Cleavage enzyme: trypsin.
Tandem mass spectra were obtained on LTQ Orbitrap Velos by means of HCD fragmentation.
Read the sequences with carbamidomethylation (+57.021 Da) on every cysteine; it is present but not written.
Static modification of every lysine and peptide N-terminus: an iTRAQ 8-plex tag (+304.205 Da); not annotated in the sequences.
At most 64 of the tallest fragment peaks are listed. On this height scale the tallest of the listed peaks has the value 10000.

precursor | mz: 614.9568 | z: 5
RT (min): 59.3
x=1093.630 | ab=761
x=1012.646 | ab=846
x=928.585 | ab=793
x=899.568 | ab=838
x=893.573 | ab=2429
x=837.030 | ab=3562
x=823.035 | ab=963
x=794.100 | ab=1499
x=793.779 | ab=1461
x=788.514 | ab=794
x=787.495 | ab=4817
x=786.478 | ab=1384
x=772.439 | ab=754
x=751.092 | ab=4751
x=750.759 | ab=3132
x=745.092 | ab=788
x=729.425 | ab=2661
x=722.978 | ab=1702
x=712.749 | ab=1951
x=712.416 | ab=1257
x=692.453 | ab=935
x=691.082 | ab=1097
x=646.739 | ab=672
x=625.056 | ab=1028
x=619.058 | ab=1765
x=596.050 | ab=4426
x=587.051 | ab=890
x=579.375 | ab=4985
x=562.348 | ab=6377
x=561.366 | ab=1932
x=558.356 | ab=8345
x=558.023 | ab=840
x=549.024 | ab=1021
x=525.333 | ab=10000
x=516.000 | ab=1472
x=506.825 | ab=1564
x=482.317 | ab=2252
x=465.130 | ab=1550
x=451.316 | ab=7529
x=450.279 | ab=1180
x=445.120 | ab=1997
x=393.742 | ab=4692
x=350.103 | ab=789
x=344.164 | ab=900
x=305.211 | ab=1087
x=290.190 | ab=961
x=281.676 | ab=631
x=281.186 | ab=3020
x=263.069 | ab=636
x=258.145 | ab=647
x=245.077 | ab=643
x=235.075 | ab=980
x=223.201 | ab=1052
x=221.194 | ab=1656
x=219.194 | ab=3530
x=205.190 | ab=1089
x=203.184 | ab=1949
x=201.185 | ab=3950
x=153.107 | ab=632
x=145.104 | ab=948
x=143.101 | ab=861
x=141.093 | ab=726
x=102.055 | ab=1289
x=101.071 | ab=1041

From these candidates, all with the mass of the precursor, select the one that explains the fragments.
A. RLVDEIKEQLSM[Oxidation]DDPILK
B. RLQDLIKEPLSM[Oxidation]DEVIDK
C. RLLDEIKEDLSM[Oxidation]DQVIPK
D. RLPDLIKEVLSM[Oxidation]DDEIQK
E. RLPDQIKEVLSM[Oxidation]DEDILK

The peptide is RLPDLIKEVLSM[Oxidation]DDEIQK (D). Matches among the b and y ions: 2 for A, 1 for B, 1 for C, 22 for D and 3 for E.

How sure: very high, 99%
Assignments:
451.316 y1
579.375 y2
290.190 y2++
692.453 y3
786.478 b4
393.742 b4++
899.568 b5
450.279 b5++
1012.646 b6
506.825 b6++
722.978 b7++
482.317 b7+++
787.495 b8++
525.333 b8+++
837.030 b9++
558.356 b9+++
893.573 b10++
596.050 b10+++
625.056 b11+++
712.416 b13+++
750.759 b14+++
793.779 b15+++
561.366 y2-H2O
562.348 y2-NH3
281.676 y2-NH3++
928.585 b11-NH3++
235.075 internal-SM[Oxidation]
245.077 internal-DE
263.069 internal-M[Oxidation]D
350.103 internal-SM[Oxidation]D
465.130 internal-SM[Oxidation]DD
788.514 internal-LIKE
101.071 Q immonium
102.055 E immonium
305.211 tag ion
712.749 b13+++ iso1
751.092 b14+++ iso1
794.100 b15+++ iso1